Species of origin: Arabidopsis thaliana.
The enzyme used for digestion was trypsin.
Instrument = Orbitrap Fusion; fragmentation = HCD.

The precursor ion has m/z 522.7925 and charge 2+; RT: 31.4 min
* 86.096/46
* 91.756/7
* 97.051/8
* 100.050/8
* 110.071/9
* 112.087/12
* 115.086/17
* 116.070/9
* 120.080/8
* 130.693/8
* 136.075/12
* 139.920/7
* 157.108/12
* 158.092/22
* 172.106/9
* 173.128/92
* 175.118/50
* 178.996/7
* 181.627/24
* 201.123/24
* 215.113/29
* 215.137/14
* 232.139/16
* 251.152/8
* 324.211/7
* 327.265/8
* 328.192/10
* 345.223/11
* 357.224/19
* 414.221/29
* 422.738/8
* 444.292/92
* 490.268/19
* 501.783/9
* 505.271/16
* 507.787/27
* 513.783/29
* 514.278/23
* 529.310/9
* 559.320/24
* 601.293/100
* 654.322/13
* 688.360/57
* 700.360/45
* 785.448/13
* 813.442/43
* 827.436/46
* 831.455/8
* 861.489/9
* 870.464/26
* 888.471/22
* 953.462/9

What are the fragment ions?
175.118 [y1 +R] | 232.139 [y2 +G] | 345.223 [y3 +I] | 444.292 [y4 +V] | 559.320 [y5 +D] | 688.360 [y6 +E] | 422.738 [y7(2+) +R] | 201.123 [b2 +SL] | 357.224 [b3 +R] | 601.293 [b5 +ED] | 700.360 [b6 +V] | 813.442 [b7 +I] | 870.464 [b8 +G] | 157.108 [y1-H2O] | 158.092 [y1-NH3] | 215.113 [y2-NH3] | 827.436 [y7-NH3] | 414.221 [y7-NH3(2+)] | 173.128 [a2] | 785.448 [a7] | 513.783 [p-H2O(2+)] | 514.278 [p-NH3(2+)] | 86.096 [immonium L/I] | 112.087 [immonium R-NH3]

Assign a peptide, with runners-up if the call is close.
#1 SLREDVIGR 99%